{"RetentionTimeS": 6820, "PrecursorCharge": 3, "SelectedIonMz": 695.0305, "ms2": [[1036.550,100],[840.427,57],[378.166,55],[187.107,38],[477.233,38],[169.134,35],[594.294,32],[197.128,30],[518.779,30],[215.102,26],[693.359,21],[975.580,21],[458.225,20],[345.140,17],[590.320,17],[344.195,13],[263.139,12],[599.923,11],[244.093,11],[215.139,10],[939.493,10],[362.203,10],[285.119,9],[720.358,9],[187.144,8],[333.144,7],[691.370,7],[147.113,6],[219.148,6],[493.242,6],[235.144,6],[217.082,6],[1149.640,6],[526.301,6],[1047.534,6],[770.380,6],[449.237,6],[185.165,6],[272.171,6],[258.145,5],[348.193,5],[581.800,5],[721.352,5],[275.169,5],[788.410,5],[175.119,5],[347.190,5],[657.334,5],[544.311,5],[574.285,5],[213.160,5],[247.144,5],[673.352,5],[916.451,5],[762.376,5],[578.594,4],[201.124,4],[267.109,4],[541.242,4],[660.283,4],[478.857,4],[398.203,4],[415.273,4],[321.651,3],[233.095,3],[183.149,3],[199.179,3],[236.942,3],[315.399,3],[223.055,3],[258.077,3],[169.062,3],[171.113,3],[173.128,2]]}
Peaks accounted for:
ion	m/z
y1	147.113
y2	275.169
y3	362.203
y4	493.242
y5	594.294
y6	693.359
y7	840.427
y8	939.493
y9	1036.550
y9^2	518.779
y10	1149.640
b2	215.102
b3	378.166
b4	477.233
b5	590.320
b6	691.370
b9	1047.534
y2-17	258.145
y3-18	344.195
b6-18	673.352
b8-18	916.451
a2	187.107
a4	449.237
internal PV-28	169.134
internal VT-28	173.128
internal VI-28	185.165
internal IT-28	187.144
internal PV	197.128
internal VT	201.124
internal VI	213.160
internal IT	215.139
internal TD	217.082
internal VF-28	219.148
internal TM	233.095
internal VY-28	235.144
internal DQ	244.093
internal VF	247.144
internal VY	263.139
internal TDQ	345.140
internal FVT	348.193
internal ITDQ	458.225
internal PVFVT	544.311
Top candidate: DVYVITDQIPVFVTMSQK, probability 99%
PTMs: none | Elemental formula: C95H151N21O29S | Calculated mass: 2082.0707 Da | Share of listed intensity explained: 80% | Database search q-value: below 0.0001 | Source protein: Transmembrane glycoprotein NMB (Gpnmb, Q99P91) | Species: Mus musculus | Observed mass: 2082.070 Da | Residues whose order the peaks leave open: D1-V2, D7-Q8

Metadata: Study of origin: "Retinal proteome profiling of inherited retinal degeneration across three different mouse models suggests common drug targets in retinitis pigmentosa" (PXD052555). The specimen is from Mus musculus. Sample details: material: retina; genotype: Pde6b rd10 homozygous; health: retinitis pigmentosa model; time: postnatal day 38; setting: dark rearing to postnatal day 28, then cyclic light rearing for 9 days; sex: male. The protease here was trypsin. Fragmentation: HCD; instrument: Q Exactive.